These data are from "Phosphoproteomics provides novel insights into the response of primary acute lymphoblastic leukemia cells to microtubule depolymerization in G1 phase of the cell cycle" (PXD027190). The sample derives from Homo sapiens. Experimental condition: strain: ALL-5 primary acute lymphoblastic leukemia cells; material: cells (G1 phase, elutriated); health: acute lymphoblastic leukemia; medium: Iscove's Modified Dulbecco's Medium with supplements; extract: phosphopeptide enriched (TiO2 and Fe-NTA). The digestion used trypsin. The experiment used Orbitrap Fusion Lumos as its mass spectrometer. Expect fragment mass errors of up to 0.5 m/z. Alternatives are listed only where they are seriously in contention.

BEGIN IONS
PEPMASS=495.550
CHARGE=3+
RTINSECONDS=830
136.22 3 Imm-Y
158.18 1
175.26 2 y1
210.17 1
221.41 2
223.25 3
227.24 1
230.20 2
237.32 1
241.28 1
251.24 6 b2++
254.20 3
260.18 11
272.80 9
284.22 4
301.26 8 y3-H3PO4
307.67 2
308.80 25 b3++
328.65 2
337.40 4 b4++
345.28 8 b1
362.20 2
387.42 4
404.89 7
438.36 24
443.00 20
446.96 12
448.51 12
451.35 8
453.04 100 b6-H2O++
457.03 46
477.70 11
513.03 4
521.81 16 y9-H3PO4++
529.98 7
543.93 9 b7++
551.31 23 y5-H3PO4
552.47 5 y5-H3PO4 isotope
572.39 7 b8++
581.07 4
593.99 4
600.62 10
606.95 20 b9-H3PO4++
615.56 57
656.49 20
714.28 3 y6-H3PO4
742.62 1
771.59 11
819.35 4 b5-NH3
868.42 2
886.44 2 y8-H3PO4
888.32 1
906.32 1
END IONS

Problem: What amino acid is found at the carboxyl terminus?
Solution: Arginine, R.

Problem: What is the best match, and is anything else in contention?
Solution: (+229.16)-DRDGYSYGS(+79.97)R (probable, 85%); else (+229.16)-DRDGYS(+79.97)YGSR (outside chance, 10%)

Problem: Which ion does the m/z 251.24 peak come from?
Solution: For m/z 251.24, the assignment is b2++: the first 2 residues (DR), charge 2+.